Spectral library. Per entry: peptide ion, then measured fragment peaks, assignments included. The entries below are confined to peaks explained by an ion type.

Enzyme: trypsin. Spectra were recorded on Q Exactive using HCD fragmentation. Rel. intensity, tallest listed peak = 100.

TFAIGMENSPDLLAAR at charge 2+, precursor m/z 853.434
102.056 2 imm E
104.053 8 imm M
120.081 17 imm F
143.118 2 internal-IG-CO
157.134 12 internal-AI-CO
171.113 3 internal-IG
175.119 17 y1
185.129 3 internal-AI
216.097 3 internal-EN-CO
221.129 30 a2
242.151 8 internal-AIG
244.095 3 internal-EN
246.156 7 y2
249.124 55 b2
317.193 11 y3
320.161 76 b3
405.251 8 a4
430.276 7 y4
433.248 3 b4
472.259 3 b5-H2O
543.361 13 y5
755.444 31 y7
842.478 19 y8
844.421 2 parent-H2O++
939.485 3 y9-NH3
956.518 34 y9
1068.528 3 y10-NH3
1085.561 39 y10
1216.599 20 y11
1255.619 2 y12-H2O
1256.594 8 y12-NH3
1273.625 100 y12
1386.707 17 y13
Conf.: very strong

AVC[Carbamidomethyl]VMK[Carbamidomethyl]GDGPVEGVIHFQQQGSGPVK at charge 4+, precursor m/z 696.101
101.071 2 imm Q
102.056 3 imm E
104.053 5 imm M
110.072 13 imm H
127.087 2 internal-GP-CO
129.103 5 y1-H2O
130.086 3 y1-NH3
133.043 30 imm C(cam)
143.118 100 a2
147.113 9 y1
155.082 3 internal-GP
169.134 7 internal-PV-CO
171.113 32 b2
187.071 3 internal-EG
197.129 3 internal-PV
232.112 20 internal-VC[Carbamidomethyl]-CO
251.151 3 internal-IH
260.107 18 internal-VC[Carbamidomethyl]
286.140 3 internal-VEG
317.165 4 internal-MK[Carbamidomethyl]
331.144 17 b3
343.235 4 y3
391.146 5 internal-C[Carbamidomethyl]VM
400.258 5 y4
430.212 3 b4
489.212 3 internal-MK[Carbamidomethyl]GD
544.310 9 y6
602.990 5 y17+++
603.323 6 y17+++ 13C
606.811 23 y11++
655.347 4 y7-NH3
663.352 8 y12++
672.366 3 y7
741.394 38 y14++
783.403 3 y8-NH3
784.731 17 y22+++
796.916 9 y15-H2O++
797.413 12 y15-NH3++
800.430 6 y8
805.920 28 y15++
817.755 13 y23+++
855.454 11 y16++
871.103 39 y24+++
903.975 5 y17++
904.470 8 y17++ 13C
918.418 2 b8
919.419 3 b8 13C
928.485 12 y9
932.492 11 y18++
975.440 8 b9
990.001 3 y19++
1010.006 3 y20-NH3++
1018.517 21 y20++
1075.553 22 y10
1111.071 7 y21++
1212.615 16 y11
1325.697 6 y12
Conf.: strong